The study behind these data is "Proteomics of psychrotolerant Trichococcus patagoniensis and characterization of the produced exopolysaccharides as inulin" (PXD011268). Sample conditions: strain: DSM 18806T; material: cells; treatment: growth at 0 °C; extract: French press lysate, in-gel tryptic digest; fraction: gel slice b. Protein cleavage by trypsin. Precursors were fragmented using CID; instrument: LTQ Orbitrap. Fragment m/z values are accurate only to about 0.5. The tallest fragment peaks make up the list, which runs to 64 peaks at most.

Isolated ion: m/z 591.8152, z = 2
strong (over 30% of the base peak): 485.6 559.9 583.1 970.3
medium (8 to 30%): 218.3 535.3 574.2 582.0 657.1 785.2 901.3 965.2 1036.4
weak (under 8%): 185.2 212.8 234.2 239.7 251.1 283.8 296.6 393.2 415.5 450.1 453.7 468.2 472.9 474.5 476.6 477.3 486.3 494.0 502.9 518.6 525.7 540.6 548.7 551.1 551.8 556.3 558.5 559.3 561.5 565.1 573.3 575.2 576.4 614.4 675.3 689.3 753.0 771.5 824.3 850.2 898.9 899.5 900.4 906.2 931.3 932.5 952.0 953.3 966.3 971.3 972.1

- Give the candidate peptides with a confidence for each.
  LVANKYM[Oxidation]EAK, probability 99%

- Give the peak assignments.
  485.6 = y8²⁺, 970.3 = y8, 583.1 = parent-H2O²⁺, 657.1 = y5, 965.2 = b8, 1036.4 = b9, 535.3 = y9²⁺, 785.2 = y6, 494.0 = y4, 953.3 = y8-NH3, 689.3 = b6, 966.3 = b8 M+1, 971.3 = y8 M+1

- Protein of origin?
  NADH:ubiquinone reductase (non-electrogenic) (C8U37_11119, A0A2T5IJB6), residues 283 to 292.

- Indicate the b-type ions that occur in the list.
  b6, b8 and b9.

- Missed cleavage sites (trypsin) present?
  Yes, 1: after K5.